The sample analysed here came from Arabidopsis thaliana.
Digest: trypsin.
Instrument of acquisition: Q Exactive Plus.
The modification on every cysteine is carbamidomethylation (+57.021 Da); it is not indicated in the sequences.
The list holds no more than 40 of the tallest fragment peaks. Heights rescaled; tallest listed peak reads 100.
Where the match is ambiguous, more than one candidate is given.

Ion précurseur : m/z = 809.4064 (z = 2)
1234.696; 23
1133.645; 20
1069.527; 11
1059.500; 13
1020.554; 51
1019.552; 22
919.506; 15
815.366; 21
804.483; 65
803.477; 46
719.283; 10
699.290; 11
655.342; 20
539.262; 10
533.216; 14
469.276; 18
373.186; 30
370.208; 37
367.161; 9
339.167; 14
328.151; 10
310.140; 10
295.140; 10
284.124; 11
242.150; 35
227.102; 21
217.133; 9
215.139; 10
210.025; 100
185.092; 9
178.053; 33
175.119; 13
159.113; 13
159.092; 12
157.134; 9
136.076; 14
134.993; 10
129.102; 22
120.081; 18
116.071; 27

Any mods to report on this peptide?
No reportable modification.

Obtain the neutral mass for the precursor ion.
Subtract 1.00728 from the m/z and multiply the result by 2: 1616.798 Da.

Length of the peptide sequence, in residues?
Number of residues: 14.

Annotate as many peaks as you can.
370.208  b(3)
242.150  b(2)
373.186  int(PFQ)
116.071  y(1)
815.366  b(7)
655.342  b(6)
469.276  b(4)
120.081  imm. F
533.216  int(CPFQ)
1059.500  b(9)

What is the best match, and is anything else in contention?
IQQVGECPFQTTIP
Confidence: high

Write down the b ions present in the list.
b2, b3, b4, b6, b7 and b9.

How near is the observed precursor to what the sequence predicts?
By calculation the m/z is 809.4007, which means an error of +7.0 ppm.

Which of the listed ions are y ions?
y1.